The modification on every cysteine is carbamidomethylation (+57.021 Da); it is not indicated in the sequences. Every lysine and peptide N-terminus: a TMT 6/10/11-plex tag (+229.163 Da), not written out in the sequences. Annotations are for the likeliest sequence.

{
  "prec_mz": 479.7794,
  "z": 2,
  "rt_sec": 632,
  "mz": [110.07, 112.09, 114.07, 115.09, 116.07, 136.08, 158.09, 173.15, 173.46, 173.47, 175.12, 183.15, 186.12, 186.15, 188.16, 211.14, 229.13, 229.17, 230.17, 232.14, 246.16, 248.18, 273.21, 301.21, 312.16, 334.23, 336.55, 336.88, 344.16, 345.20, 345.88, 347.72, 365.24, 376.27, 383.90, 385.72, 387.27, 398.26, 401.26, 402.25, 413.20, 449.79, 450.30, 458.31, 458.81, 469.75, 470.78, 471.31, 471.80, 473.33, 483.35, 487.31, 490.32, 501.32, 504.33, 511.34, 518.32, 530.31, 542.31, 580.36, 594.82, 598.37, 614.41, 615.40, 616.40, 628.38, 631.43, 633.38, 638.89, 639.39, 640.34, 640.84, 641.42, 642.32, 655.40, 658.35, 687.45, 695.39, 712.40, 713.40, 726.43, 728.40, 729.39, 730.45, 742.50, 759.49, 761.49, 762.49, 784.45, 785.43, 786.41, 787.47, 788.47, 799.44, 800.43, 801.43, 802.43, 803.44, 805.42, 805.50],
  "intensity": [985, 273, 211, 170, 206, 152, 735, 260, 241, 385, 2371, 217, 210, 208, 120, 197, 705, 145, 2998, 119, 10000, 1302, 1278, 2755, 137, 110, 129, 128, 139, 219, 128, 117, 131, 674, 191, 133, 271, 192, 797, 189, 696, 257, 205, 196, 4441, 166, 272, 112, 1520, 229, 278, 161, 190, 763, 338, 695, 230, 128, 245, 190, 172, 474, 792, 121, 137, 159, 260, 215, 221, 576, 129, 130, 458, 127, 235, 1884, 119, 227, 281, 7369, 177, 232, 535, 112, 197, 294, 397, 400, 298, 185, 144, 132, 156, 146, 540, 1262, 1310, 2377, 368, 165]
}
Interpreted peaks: y1 +R 175.12, y2 +A 246.16, y6 658.35, b1 +A 301.21, b2 +P 398.26, b3 +L 511.34, b4 +S 598.37, b5 +D 713.40, y1-NH3 158.09, y2-NH3 229.13, y3-NH3 344.16, y6-H2O 640.34, b4-H2O 580.36, b5-H2O 695.39, a1 273.21, a3 483.35, precursor-H2O++ 470.78, internal PL-CO 183.15, internal PL 211.14, internal PLSD 413.20, imm R-NH3 112.09, tag ion 230.17
Sequence: APLSDAR
Estimated probability: 98%
Other contenders: none in contention
PTMs: only the fixed ones; Molecular formula: C38[13C]4H72N11[15N]O13; Precursor error: -0.4 ppm; Explained intensity: 53%; Organism: Chaetomium thermophilum; Observed mass: 957.544 Da; Residues the ladder does not order: none

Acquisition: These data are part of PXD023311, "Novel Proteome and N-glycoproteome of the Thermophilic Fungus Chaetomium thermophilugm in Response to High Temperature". The biological material was derived from Thermochaetoides thermophila. The sample: strain: CGMCC 3.17990; material: mycelium; medium: CCM medium; time: 3 days growth; temperature: 30, 50 and 55 °C mixed in one TMT set; fraction: 17. enzyme=trypsin. Instrument: Q Exactive Plus, HCD.